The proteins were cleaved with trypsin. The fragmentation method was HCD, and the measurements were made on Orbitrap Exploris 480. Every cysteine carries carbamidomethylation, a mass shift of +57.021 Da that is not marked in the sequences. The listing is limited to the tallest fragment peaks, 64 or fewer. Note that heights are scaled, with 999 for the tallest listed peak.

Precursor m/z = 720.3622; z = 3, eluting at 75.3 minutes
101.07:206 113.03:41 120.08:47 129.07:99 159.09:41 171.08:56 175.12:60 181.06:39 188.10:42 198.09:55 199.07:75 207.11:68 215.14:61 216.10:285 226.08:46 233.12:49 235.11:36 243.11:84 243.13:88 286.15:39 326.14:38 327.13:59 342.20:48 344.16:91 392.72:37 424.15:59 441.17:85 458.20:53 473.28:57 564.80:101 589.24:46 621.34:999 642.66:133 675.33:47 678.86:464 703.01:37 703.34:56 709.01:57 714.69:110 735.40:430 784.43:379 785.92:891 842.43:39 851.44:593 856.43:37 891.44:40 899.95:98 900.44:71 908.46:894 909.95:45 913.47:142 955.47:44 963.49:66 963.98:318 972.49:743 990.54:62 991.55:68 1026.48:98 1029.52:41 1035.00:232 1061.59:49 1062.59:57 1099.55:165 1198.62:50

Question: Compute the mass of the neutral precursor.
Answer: Neutral mass: 2158.065 Da; formula: (m/z − 1.00728) × 3.

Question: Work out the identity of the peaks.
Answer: y10^2 = 621.34; y15^2 = 908.46; y13^2 = 785.92; y8 = 972.49; y14^2 = 851.44; y11^2 = 678.86; y12^2 = 735.40; y16-17^2 = 963.98; b2 = 216.10; imm(Q) = 101.07; parent-17^3 = 714.69; y9^2 = 564.80; y15-17^2 = 899.95; b3 = 344.16; b4-17 = 441.17; int. NQ = 243.11; b2-17 = 199.07; b15^2 = 900.44; y16-18^2 = 963.49; int. TI = 215.14; y1 = 175.12; b3-17 = 327.13; y4 = 473.28; b2-18 = 198.09; b4 = 458.20; b5 = 589.24; y8-17 = 955.47; a2 = 188.10; y17^2 = 1029.52; b15-18^2 = 891.44; b3-18 = 326.14

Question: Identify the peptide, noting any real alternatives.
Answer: TNQNMTIDLRPICEIGQR, 99%
Likely also present: EIVWEPAGEGVVR, charge 2, m/z 720.88; its peaks: b2 = 243.13; b3 = 342.20; y8 = 784.43; y9 = 913.47; y10 = 1099.55; y11 = 1198.62